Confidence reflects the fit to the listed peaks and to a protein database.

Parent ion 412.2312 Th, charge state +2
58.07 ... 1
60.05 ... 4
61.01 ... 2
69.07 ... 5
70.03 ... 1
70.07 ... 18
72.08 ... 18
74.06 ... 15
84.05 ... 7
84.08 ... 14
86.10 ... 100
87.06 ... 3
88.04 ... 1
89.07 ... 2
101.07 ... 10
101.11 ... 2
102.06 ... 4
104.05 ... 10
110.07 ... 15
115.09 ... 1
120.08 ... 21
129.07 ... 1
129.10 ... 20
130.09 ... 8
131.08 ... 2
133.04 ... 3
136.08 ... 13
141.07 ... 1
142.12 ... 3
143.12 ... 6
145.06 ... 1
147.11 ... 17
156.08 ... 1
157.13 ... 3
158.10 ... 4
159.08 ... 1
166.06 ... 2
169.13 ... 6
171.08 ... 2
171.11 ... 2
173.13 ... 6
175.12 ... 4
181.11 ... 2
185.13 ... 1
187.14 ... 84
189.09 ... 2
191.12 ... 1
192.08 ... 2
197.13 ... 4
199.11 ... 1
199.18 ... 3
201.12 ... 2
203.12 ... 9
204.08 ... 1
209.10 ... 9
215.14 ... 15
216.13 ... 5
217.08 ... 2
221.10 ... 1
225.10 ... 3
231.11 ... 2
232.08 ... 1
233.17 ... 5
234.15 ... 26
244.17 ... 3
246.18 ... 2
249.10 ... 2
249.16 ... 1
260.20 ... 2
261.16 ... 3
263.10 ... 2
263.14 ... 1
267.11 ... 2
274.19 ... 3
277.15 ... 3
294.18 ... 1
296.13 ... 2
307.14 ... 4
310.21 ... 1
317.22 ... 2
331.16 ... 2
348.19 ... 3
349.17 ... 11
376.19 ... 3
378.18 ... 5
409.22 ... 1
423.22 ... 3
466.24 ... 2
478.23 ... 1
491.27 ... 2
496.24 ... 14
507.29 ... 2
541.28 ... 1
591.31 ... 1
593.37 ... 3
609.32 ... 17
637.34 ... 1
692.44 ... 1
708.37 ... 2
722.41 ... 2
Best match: TLIFDSK, secure, 99%
Mods: none; Elemental formula: C38H62N8O12; Monoisotopic mass: 822.4487 Da; Mass error: -1.1 ppm; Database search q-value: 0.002; Order not fixed by the main ion series: none
Peaks accounted for: {"imm L/I": 86.10, "a2": 187.14, "y2": 234.15, "imm F": 120.08, "y1-H2O": 129.10, "y1": 147.11, "y5": 609.32, "b2": 215.14, "a1": 74.06, "imm K-NH3": 84.08, "y4": 496.24, "y3": 349.17, "y1-NH3": 130.09, "y2-H2O": 216.13, "int IF-CO": 233.17, "imm S": 60.05, "b2-H2O": 197.13, "int IF": 261.16, "int IFD": 376.19, "imm K": 101.11, "y6": 722.41, "y3-H2O": 331.16, "int FD": 263.10, "imm D": 88.04, "y5-H2O": 591.31, "y4-H2O": 478.23, "b3-H2O": 310.21}

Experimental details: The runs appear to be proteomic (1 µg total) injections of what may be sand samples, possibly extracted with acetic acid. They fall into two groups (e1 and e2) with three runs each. The proteins were cleaved with trypsin. Fragmented by HCD.